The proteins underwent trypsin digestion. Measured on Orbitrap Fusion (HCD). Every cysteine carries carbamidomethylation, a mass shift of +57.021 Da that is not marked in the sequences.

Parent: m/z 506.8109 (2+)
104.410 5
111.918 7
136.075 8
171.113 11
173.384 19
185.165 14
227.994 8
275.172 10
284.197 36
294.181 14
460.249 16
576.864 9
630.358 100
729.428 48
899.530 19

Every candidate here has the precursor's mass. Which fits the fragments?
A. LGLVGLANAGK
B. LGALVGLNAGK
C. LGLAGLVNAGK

Answer: A
Matched b and y ions by option: 7 for A, 3 for B and 5 for C.

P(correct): 0.99
Fragment annotation: 171.113 is b2 | 275.172 is y3 | 284.197 is b3 | 460.249 is y5 | 630.358 is y7 | 729.428 is y8 | 899.530 is y10